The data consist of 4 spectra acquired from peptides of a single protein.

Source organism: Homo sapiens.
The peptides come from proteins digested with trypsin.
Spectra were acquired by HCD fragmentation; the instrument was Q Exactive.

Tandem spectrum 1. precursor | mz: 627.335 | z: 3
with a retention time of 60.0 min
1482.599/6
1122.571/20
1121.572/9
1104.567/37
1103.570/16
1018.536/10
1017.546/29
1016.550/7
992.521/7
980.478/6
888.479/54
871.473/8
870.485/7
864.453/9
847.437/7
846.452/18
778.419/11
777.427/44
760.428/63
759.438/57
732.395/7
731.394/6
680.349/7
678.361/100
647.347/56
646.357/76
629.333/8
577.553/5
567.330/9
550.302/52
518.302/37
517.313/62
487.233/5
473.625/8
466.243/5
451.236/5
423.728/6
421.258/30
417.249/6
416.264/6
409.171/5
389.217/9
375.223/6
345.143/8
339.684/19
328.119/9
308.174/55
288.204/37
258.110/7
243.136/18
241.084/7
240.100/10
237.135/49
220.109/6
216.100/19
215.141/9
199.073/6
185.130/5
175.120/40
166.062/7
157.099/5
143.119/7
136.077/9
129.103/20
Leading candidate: VHALEQVSQELETQLR
Probability: 99%
Fragment matches:
  175.120 y1
  185.130 internal-AL
  215.141 internal-LE-CO
  216.100 internal-SQ
  237.135 b2
  240.100 internal-EQ-H2O
  243.136 internal-LE
  258.110 internal-EQ
  288.204 y2
  308.174 b3
  339.684 b6²⁺
  345.143 internal-SQE
  389.217 b7²⁺
  416.264 y3
  421.258 b4
  423.728 b8-H2O²⁺
  517.313 y4
  550.302 b5
  629.333 y5-NH3
  646.357 y5
  678.361 b6
  759.438 y6
  777.427 b7
  846.452 b8-H2O
  847.437 b8-NH3
  864.453 b8
  888.479 y7
  992.521 b9
  1016.550 y8
  1103.570 y9
  1121.572 b10

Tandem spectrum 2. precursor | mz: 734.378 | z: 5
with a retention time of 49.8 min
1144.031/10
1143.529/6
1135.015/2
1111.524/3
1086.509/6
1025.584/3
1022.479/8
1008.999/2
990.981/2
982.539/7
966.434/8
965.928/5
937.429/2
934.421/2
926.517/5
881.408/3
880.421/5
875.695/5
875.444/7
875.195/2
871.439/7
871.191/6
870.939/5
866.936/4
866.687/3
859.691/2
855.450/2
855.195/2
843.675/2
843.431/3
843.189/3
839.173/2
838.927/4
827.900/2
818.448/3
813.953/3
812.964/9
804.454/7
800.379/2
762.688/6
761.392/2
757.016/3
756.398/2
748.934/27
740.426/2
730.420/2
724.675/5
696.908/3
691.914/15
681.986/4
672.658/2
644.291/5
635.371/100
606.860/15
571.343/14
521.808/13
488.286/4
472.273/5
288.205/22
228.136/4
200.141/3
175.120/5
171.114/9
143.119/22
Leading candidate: GLENTLHDAKHWHDM[+15.9949]ELQNLGAVVGRLEAELR
Probability: 98%
Fragment matches:
  143.119 a2
  171.114 b2
  175.120 y1
  200.141 internal-AK
  228.136 internal-NL
  288.205 y2
  472.273 y8²⁺
  488.286 y4
  521.808 y9²⁺
  571.343 y10²⁺
  606.860 y11²⁺
  635.371 y12²⁺
  644.291 b16³⁺
  681.986 b17³⁺
  691.914 y13²⁺
  724.675 b18³⁺
  730.420 y6
  740.426 y14-NH3²⁺
  748.934 y14²⁺
  762.688 b19³⁺
  800.379 b20³⁺
  804.454 y15-NH3²⁺
  812.964 y15²⁺
  827.900 b14²⁺
  880.421 b8
  926.517 y8-NH3
  965.928 b16²⁺
  966.434 b16²⁺ iso1
  1022.479 b17²⁺
  1025.584 y9-NH3
  1086.509 b18²⁺
  1135.015 b19-NH3²⁺
  1143.529 b19²⁺
  1144.031 b19²⁺ iso1

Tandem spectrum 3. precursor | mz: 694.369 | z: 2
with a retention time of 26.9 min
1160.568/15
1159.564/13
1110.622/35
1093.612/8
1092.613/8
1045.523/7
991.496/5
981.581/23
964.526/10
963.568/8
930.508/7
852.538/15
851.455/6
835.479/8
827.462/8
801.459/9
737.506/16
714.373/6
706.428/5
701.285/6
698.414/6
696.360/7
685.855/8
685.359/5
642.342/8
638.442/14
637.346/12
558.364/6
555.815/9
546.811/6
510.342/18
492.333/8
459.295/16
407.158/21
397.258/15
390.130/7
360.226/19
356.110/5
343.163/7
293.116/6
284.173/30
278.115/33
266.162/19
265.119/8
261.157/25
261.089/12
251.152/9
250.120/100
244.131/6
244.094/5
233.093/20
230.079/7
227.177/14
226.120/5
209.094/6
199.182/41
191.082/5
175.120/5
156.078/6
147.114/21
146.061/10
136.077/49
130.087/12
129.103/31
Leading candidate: NYEEDVKLLHK
Probability: 99%
Fragment matches:
  129.103 y1-H2O
  130.087 y1-NH3
  136.077 Y immonium
  147.114 y1
  199.182 internal-LL-CO
  227.177 internal-LL
  250.120 a2
  251.152 internal-LH
  261.089 b2-NH3
  265.119 internal-YE-CO
  266.162 y2-H2O
  278.115 b2
  284.173 y2
  293.116 internal-YE
  390.130 b3-NH3
  397.258 y3
  407.158 b3
  492.333 y4-H2O
  510.342 y4
  546.811 y9-H2O²⁺
  555.815 y9²⁺
  637.346 y10²⁺
  638.442 y5
  685.359 parent-H2O²⁺
  685.855 parent-NH3²⁺
  737.506 y6
  852.538 y7
  963.568 y8-H2O
  981.581 y8
  1092.613 y9-H2O
  1093.612 y9-H2O iso1
  1110.622 y9

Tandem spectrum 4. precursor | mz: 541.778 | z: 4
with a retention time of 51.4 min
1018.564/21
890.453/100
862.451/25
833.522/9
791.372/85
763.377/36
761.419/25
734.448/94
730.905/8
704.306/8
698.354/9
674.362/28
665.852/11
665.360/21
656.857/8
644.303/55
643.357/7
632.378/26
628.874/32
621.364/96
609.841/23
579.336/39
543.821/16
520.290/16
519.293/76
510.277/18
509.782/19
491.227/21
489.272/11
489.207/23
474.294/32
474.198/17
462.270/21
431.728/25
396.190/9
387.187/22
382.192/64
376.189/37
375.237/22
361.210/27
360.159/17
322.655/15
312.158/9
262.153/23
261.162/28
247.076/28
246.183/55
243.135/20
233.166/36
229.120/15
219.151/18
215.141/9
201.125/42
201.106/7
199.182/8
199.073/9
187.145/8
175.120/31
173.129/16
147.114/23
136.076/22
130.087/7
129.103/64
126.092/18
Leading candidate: MDLESQIESLKEELGSLSR
Probability: 99%
Fragment matches:
  175.120 y1
  247.076 b2
  262.153 y2
  360.159 b3
  375.237 y3
  387.187 internal-KEE
  462.270 y4
  489.207 b4
  509.782 y9²⁺
  519.293 y5
  609.841 y11²⁺
  632.378 y6
  665.360 y12-H2O²⁺
  665.852 y12-NH3²⁺
  674.362 y12²⁺
  704.306 b6
  730.905 y13²⁺
  761.419 y7
  890.453 y8
  1018.564 y9

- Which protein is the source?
  Phakinin (BFSP2, Q13515).

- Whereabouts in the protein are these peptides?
  VHALEQVSQELETQLR (122-137), MDLESQIESLKEELGSLSR (221-239), NYEEDVKLLHK (240-250), GLENTLHDAKHWHDMELQNLGAVVGRLEAELR (344-375).

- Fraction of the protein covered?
  Of 415 residues, they cover 78 (19%).